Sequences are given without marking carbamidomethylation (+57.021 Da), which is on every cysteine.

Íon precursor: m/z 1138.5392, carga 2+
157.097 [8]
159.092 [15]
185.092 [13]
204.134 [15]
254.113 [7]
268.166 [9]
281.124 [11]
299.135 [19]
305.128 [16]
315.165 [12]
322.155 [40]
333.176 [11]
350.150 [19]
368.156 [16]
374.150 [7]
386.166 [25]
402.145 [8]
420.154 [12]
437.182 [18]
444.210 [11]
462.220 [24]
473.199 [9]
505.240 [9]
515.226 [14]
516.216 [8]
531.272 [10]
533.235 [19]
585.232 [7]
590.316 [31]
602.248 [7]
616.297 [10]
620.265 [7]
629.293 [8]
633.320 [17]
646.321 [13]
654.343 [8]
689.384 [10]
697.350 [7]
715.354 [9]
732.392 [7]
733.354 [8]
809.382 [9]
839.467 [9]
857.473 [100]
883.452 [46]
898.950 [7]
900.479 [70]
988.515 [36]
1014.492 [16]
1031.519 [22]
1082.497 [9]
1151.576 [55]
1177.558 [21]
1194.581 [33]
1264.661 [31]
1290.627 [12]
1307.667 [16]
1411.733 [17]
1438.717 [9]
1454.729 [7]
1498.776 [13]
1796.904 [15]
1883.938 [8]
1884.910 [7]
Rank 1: WYSPSNSFIYMPAVK(+43.01)EEGK [probable]
Modifications: carbamylation on K15
Chemical formula: C105H150N24O31S
Intensity explained: 52%
Bond coverage: 12 of 18
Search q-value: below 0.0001
Protein match: Alpha-2-macroglobulin (DPMN_107739, A0A9D4K7I7)
Position in protein: 486-504
Organism: Dreissena polymorpha
Neutral mass: 2275.064 Da
Peak labels: 900.479 (y8), 883.452 (y8-NH3), 322.155 (a2), 1194.581 (y10), 386.166 (int(SPSN)), 462.220 (y4), 1031.519 (y9), 1177.558 (y10-NH3), 350.150 (b2), 533.235 (int(PSNSF)), 299.135 (int(PSN)), 437.182 (b3), 633.320 (y5), 1307.667 (y11), 1014.492 (y9-NH3), 159.092 (imm. W), 204.134 (y2), 185.092 (int(SP)), 646.321 (int(PSNSFI)), 315.165 (y3-H2O), 281.124 (int(PSN-H2O)), 444.210 (y4-H2O), 333.176 (y3), 616.297 (y5-NH3), 268.166 (int(PAV)), 1082.497 (b9), 654.343 (y11++), 157.097 (int(SP-CO)), 697.350 (int(PAVK(+43.01)EE)), 1454.729 (y12), 732.392 (y6)

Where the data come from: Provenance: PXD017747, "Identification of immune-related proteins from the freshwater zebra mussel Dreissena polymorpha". The sample material stems from Dreissena polymorpha. Protease used: trypsin. Note that the instrument was Q Exactive HF.